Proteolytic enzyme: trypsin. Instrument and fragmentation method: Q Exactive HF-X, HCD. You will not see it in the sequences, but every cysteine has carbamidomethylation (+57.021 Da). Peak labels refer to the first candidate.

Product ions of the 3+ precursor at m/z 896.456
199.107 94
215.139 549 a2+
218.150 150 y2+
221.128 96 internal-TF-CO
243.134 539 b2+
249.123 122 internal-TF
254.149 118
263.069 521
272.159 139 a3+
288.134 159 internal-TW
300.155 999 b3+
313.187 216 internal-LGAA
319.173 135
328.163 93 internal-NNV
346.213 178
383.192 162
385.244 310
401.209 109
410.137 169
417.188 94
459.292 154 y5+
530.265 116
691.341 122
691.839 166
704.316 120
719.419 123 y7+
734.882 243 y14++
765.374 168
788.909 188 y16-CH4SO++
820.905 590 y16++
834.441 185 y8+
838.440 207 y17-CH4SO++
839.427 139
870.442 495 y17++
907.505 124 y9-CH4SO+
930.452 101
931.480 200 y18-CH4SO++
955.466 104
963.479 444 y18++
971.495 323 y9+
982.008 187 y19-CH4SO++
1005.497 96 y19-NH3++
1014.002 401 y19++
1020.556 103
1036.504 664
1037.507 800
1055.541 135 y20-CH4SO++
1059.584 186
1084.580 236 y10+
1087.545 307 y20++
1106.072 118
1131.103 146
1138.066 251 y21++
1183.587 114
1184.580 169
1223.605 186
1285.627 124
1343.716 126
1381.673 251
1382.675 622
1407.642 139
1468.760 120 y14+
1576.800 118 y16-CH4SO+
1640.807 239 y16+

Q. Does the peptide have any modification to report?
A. Modified: yes (oxidation on M20).

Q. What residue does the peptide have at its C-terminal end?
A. K, lysine.

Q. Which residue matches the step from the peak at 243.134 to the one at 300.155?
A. The residue mass of glycine (G) is 57.021, which matches the gap of 57.021.

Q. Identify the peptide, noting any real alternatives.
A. LEGLTFTWVGDGNNVLHDLM(ox)LGAAK 99%
Likely interfering peptide: DM(ox)FPTFPTSLFGDGSR (2+), giving 263.069 [b2+], 319.173 [y3+], 410.137 [b3+], 1036.504 [y10+], 1381.673 [y13+]